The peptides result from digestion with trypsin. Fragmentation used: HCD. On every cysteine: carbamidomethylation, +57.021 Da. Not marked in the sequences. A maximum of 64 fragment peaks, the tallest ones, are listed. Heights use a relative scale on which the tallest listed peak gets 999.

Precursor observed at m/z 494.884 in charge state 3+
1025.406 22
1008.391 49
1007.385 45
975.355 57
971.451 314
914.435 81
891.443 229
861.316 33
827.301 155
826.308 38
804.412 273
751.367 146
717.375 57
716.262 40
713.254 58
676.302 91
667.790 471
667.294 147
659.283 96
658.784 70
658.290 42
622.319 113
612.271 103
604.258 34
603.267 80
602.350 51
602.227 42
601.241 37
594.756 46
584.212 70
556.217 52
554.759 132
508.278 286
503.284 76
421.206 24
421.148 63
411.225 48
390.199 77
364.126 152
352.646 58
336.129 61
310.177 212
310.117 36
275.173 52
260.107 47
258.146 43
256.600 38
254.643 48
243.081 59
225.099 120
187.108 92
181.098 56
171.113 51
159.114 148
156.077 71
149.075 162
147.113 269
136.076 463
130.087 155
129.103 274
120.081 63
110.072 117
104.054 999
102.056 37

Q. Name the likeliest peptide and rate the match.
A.
- MQN[Deamidated]HGYENPTYK: 0.99

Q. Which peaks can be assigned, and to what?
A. 102.056 -> E immonium, 104.054 -> M immonium, 110.072 -> H immonium, 129.103 -> y1-H2O, 130.087 -> y1-NH3, 136.076 -> Y immonium, 147.113 -> y1, 243.081 -> b2-NH3, 254.643 -> y4^2+, 256.600 -> b4^2+, 260.107 -> b2, 310.117 -> internal-N[Deamidated]HG, 310.177 -> y2, 411.225 -> y3, 508.278 -> y4, 554.759 -> y9^2+, 603.267 -> y10-H2O^2+, 612.271 -> y10^2+, 622.319 -> y5, 667.294 -> y11-H2O^2+, 667.790 -> y11-NH3^2+, 676.302 -> y11^2+, 751.367 -> y6, 861.316 -> b7, 914.435 -> y7, 971.451 -> y8

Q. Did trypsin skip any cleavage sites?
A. Count: 0.